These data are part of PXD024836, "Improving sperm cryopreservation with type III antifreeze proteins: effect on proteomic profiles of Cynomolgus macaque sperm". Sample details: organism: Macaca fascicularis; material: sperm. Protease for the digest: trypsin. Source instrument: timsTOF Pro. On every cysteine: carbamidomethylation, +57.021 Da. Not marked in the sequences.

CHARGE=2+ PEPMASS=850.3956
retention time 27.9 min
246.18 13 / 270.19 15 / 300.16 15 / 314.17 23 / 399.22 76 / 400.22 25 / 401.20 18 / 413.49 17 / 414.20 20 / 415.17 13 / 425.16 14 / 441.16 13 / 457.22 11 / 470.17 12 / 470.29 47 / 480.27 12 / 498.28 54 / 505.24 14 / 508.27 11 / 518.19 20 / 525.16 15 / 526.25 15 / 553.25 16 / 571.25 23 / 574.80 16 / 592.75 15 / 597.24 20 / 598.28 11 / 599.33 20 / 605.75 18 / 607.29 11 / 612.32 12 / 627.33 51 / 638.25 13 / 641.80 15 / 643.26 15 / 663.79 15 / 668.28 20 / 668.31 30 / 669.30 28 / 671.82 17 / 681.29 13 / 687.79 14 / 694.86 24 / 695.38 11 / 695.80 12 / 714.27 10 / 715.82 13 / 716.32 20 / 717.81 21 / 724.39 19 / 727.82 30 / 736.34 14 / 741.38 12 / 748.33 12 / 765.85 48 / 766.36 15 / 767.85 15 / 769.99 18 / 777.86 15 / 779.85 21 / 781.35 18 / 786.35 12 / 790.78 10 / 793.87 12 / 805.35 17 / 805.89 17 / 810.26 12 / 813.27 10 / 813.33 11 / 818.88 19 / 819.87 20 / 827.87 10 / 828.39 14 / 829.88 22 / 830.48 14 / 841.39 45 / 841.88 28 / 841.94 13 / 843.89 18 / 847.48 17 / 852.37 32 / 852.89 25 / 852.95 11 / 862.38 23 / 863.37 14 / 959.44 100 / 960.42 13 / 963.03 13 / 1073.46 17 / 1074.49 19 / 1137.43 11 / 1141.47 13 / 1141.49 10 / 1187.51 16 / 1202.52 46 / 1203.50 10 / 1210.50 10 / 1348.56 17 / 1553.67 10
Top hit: GIVEVENPGHCDFVK
P(correct): 98%
Explained intensity: 32%
Bond coverage: 10 of 14
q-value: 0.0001
Stretches of unproven order: G1-V3, D12-F13, V14-K15
Peak assignments: y2 (246.18), b4 (399.22), b5-H2O (480.27), b5 (498.28), y4 (508.27), y10-H2O^2+ (592.75), a6 (599.33), b6 (627.33), y5 (668.31), internal PGHCDF (714.27), y12^2+ (715.82), y12^2+ isotope (716.32), b13^2+ (727.82), b7 (741.38), y6 (805.35), p-H2O^2+ (841.39), p-NH3^2+ (841.88), y7 (862.38), y8 (959.44), y10 (1202.52)